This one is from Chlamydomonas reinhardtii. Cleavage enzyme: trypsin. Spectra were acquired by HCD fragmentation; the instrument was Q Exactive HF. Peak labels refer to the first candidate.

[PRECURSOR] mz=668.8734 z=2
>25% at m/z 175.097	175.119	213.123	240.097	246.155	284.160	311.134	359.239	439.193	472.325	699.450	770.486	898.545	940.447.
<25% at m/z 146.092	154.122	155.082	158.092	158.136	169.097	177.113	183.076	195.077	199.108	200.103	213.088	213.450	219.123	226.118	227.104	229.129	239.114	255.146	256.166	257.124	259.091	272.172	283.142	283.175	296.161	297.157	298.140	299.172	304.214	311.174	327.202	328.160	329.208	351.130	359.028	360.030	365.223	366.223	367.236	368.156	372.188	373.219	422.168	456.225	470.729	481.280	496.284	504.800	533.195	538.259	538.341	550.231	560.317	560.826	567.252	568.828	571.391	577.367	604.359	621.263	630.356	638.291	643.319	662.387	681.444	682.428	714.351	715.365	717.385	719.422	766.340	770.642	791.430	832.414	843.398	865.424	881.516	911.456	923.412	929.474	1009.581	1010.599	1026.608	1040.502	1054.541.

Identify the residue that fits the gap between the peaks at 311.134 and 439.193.
gap=128.059; residue=glutamine (Q); residue mass=128.059

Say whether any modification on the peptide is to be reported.
Yes, this peptide has cyclisation to pyroglutamate on the N-terminus.

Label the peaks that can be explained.
175.119: y1 +R | 246.155: y2 +A | 359.239: y3 +L | 472.325: y4 +L | 571.391: y5 +V | 699.450: y6 +Q | 770.486: y7 +A | 898.545: y8 +Q | 1026.608: y9 +Q | 183.076: b2 +(-17.03)-QA | 311.134: b3 +Q | 439.193: b4 +Q | 567.252: b5 +Q | 638.291: b6 +A | 766.340: b7 +Q | 158.092: y1-NH3 | 229.129: y2-NH3 | 682.428: y6-NH3 | 881.516: y8-NH3 | 1009.581: y9-NH3 | 422.168: b4-NH3 | 621.263: b6-NH3 | 155.082: a2 | 283.142: a3 | 200.103: internal AQ | 257.124: internal QQ | 299.172: internal AQV | 328.160: internal AQQ

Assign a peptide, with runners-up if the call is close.
(-17.03)-QAQQQAQVLLAR
ID confidence: 0.99

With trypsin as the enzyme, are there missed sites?
No, none.

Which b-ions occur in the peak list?
b2, b3, b4, b5, b6 and b7.

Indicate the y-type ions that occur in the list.
y1, y2, y3, y4, y5, y6, y7, y8 and y9.